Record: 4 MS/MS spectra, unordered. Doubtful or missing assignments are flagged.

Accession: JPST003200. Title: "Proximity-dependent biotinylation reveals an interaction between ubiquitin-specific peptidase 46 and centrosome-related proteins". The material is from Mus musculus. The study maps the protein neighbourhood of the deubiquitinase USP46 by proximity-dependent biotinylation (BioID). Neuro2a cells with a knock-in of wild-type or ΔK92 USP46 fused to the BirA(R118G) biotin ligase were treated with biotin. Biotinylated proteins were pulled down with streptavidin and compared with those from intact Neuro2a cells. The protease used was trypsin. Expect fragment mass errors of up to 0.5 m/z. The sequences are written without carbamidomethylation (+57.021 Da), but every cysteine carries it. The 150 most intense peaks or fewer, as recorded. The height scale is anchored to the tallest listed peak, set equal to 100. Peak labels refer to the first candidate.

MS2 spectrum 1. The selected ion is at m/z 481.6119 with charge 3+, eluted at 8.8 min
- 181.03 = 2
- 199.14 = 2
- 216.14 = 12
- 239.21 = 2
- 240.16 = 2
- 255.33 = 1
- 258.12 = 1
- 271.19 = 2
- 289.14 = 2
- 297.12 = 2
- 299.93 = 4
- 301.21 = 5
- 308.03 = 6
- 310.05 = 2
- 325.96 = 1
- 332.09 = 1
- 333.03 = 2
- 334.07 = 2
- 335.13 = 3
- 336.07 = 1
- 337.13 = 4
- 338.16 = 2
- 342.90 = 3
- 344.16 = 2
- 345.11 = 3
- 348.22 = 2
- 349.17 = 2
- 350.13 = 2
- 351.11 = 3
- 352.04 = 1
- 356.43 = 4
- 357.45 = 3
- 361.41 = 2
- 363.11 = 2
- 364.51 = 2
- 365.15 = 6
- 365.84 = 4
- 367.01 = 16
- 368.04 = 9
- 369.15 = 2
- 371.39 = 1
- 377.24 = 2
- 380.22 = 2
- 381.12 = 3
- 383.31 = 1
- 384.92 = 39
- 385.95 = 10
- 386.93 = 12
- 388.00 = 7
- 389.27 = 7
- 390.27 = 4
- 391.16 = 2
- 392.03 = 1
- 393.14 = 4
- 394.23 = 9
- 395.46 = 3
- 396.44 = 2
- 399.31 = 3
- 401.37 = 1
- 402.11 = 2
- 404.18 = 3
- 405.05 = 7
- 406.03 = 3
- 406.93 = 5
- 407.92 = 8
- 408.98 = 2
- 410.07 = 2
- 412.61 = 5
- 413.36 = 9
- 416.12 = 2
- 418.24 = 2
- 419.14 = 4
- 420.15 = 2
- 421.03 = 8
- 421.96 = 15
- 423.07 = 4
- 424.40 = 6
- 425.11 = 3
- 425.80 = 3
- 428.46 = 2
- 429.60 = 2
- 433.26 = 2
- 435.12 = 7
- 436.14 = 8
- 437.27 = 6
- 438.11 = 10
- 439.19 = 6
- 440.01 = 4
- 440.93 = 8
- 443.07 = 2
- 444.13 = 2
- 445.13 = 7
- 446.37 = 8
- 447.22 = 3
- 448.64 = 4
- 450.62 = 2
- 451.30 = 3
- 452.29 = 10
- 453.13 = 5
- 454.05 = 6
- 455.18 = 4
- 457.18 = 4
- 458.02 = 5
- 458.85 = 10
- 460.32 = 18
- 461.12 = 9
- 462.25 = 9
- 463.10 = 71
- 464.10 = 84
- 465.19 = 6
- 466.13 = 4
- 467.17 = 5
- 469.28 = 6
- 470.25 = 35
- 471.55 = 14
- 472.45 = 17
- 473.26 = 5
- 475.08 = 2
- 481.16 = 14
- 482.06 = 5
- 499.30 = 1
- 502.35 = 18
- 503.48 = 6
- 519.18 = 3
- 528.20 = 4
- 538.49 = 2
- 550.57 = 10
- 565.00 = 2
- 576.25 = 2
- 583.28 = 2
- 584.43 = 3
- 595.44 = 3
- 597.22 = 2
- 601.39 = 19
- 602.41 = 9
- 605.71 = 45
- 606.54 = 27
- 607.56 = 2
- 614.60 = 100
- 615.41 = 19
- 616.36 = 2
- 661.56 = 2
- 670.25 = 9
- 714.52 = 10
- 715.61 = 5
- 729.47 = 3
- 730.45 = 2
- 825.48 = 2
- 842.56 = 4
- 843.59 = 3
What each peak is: 389.27 [y_3] | 502.35 [y_4] | 601.39 [y_5] | 714.52 [y_6] | 550.57 [y_9 2+] | 614.60 [y_10 2+] | 216.14 [b_2] | 344.16 [b_3] | 729.47 [b_6] | 471.55 [b_8 2+] | 421.96 [y_7 2+ or b_7 2+] | 503.48 [y_4 M+1] | 602.41 [y_5 M+1] | 715.61 [y_6 M+1] | 730.45 [b_6 M+1]
First choice: SQQKEQLVLLEK
Estimated confidence: near certain, 99%
Runners-up: none close
Calculated mass: 1441.8140 Da | Protein match: HAUS augmin-like complex subunit 4 (Haus4, Q8BFT2) | Protein's organism: Mus musculus | Measured neutral mass: 1441.814 Da | Residues whose order the peaks leave open: S1-Q2, K4-Q6, L10-K12

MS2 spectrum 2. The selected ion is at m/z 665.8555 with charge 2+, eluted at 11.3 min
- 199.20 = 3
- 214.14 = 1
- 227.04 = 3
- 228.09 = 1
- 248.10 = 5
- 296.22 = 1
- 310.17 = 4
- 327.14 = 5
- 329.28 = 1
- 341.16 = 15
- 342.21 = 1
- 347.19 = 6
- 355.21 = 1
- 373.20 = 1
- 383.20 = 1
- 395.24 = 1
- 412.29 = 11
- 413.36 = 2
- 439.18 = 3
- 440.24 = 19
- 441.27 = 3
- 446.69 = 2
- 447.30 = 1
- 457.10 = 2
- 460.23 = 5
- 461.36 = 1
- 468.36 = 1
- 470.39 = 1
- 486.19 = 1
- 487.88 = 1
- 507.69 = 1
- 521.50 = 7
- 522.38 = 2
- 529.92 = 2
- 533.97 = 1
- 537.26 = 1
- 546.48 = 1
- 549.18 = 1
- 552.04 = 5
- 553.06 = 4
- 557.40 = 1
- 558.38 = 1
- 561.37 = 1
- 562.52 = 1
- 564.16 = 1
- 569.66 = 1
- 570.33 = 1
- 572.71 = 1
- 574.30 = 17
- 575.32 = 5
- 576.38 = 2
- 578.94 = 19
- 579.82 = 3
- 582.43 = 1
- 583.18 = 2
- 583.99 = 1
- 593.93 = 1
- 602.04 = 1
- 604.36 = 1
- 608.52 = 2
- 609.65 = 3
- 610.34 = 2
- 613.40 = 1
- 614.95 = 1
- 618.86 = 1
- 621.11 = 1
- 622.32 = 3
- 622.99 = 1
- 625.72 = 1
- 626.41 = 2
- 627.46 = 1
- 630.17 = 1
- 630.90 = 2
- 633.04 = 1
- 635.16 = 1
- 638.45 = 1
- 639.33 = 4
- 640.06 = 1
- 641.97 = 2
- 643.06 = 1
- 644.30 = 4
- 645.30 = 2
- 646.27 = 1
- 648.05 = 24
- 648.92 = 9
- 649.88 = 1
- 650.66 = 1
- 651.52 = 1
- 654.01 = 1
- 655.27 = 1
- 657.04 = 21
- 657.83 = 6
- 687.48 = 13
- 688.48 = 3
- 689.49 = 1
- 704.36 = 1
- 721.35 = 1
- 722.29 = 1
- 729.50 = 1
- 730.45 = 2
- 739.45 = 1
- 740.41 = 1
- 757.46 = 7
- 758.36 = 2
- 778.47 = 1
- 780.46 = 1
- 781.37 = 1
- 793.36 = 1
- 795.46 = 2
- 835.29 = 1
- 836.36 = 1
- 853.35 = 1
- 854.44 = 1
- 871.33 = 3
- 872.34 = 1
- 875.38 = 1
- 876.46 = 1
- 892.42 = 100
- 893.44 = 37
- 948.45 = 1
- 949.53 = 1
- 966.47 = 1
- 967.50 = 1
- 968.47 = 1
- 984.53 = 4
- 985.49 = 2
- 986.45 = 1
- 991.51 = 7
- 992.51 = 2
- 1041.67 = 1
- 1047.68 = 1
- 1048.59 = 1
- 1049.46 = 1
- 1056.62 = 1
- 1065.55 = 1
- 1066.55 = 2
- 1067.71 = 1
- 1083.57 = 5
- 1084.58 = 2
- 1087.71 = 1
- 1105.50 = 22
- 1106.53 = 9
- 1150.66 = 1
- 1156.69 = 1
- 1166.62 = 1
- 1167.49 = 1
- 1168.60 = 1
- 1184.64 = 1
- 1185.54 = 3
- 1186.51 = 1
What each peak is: 248.10 [y_2] | 347.19 [y_3] | 460.23 [y_4] | 871.33 [b_7] | 984.53 [b_8] | 1083.57 [b_9] | 1066.55 [b_9-NH3] | 657.04 [parent-H2O 2+] | 461.36 [y_4 M+1] | 872.34 [b_7 M+1] | 985.49 [b_8 M+1] | 1067.71 [b_9-NH3 M+1] | 1084.58 [b_9 M+1]
First choice: YQGFIFDIVTK
Estimated confidence: likely, 80%
Runners-up: YQFGIFDIVTK (long shot, 10%)
The peaks leave doubt about the order of one residue pair.
Measured neutral mass: 1329.696 Da

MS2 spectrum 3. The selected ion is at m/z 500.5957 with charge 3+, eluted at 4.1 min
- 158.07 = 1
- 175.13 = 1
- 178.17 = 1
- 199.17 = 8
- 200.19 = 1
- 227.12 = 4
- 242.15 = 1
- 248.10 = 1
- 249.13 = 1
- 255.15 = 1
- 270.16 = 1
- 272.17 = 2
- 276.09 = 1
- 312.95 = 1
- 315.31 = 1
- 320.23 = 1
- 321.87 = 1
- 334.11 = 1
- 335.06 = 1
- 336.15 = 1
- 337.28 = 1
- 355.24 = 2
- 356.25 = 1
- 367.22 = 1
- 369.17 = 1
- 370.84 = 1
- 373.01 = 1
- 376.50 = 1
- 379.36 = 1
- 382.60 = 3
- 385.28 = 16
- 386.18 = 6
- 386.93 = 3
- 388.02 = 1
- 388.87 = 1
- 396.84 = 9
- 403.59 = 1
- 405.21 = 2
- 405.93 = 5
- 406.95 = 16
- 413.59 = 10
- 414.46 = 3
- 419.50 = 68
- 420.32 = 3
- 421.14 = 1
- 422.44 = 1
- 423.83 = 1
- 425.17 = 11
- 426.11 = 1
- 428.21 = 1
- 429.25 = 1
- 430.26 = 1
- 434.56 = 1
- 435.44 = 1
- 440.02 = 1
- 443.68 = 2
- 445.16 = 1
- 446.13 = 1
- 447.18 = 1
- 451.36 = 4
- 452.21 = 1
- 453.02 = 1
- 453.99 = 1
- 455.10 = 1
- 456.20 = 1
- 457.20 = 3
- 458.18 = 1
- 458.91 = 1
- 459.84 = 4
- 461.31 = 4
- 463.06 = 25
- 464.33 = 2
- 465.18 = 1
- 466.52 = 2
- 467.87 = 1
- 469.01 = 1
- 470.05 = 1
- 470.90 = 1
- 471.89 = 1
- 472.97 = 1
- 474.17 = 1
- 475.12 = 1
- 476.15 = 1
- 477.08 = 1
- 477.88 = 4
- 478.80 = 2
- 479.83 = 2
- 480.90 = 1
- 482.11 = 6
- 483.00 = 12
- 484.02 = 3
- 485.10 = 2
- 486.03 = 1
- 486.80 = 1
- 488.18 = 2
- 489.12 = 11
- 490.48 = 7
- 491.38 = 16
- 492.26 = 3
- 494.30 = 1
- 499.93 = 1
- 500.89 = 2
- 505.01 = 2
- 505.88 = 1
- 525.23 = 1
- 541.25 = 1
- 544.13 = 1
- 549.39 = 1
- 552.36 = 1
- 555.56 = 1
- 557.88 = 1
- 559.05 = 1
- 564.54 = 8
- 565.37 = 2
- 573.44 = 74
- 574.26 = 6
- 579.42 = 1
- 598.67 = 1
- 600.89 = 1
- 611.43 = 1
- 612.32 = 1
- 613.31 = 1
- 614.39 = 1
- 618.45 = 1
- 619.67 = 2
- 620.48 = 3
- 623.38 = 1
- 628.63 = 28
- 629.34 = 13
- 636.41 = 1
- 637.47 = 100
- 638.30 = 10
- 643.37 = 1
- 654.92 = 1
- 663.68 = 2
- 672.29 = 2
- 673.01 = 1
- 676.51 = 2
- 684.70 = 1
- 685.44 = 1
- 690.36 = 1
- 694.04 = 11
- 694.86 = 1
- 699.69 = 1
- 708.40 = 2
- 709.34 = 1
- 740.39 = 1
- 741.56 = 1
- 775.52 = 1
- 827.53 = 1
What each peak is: 629.34 [y_5] | 396.84 [y_6 2+] | 461.31 [y_7 2+] | 505.01 [y_8 2+] | 573.44 [y_9 2+] | 637.47 [y_10 2+] | 425.17 [y_10 3+] | 694.04 [y_11 2+] | 463.06 [y_11 3+] | 227.12 [b_2] | 355.24 [b_3] | 708.40 [b_6] | 199.17 [a_2] | 356.25 [b_3 M+1] | 709.34 [b_6 M+1]
First choice: LLQHSEYSRPNR
Estimated confidence: near certain, 99%
Runners-up: none close
Calculated mass: 1498.7641 Da | Protein match: WD repeat-containing protein 20 (Wdr20, Q3UWE6) | Protein's organism: Mus musculus | Measured neutral mass: 1498.765 Da | Residues whose order the peaks leave open: S8-R12

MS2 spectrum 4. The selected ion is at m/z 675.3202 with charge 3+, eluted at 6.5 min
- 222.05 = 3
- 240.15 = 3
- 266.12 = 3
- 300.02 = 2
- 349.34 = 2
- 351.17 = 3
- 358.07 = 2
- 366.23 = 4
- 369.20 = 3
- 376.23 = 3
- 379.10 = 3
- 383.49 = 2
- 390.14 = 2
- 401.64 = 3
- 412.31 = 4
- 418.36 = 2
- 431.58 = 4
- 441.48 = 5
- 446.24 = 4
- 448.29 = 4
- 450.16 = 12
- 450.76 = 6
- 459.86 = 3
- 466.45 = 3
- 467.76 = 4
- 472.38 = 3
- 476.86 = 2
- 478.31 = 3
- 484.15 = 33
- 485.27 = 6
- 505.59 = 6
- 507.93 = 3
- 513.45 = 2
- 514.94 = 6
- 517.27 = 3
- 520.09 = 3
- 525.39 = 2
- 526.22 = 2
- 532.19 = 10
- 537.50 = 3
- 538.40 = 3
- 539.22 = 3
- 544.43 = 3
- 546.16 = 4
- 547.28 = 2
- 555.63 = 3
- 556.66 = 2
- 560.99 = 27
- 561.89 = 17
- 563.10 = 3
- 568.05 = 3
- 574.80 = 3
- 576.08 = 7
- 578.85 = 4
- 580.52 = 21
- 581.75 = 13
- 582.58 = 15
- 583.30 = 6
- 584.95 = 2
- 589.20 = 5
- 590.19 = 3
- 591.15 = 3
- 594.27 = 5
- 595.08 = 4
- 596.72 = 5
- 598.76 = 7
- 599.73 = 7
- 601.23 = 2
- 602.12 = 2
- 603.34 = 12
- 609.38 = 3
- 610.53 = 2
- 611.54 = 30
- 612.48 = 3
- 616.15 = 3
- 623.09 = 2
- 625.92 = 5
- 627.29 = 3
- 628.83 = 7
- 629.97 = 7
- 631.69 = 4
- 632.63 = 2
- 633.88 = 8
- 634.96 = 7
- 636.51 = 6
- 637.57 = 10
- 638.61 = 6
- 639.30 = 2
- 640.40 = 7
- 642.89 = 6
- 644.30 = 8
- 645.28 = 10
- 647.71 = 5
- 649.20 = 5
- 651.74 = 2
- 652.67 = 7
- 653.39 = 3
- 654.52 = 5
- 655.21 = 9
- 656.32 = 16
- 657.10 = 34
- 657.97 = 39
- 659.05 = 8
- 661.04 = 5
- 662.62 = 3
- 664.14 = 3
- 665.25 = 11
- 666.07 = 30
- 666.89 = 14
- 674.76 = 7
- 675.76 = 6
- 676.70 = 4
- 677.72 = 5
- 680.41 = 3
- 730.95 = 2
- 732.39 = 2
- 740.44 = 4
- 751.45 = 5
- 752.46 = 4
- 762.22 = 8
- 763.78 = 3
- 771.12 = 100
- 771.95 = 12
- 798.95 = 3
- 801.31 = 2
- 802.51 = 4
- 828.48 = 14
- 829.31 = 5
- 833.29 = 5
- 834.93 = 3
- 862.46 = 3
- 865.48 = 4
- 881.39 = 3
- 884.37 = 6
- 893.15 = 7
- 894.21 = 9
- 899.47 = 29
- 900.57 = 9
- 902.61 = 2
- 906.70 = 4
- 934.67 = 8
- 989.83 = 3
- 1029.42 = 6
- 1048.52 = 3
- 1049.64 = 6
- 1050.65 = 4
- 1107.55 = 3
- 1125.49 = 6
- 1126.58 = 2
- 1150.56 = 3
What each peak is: 603.34 [y_5] | 802.51 [y_7] | 899.47 [y_8] | 450.16 [y_8 2+] | 580.52 [y_10 2+] | 637.57 [y_11 2+] | 771.12 [y_14 2+] | 828.48 [y_15 2+] | 240.15 [b_2] | 369.20 [b_3] | 484.15 [b_4] | 680.41 [b_6] | 751.45 [b_7] | 865.48 [b_8] | 1125.49 [b_10] | 611.54 [b_11 2+ or b_17-H2O 3+] | 485.27 [b_4 M+1] | 900.57 [y_8 M+1] | 1126.58 [b_10 M+1]
First choice: [-17.0265]-QKEDPVANMEPAQGENKR
Estimated confidence: near certain, 99%
Runners-up: none close
Calculated mass: 2022.9429 Da | Measured neutral mass: 2022.939 Da | Residues whose order the peaks leave open: Q1-K2, P5-V6, M9-E10, A12-Q13, G14-R18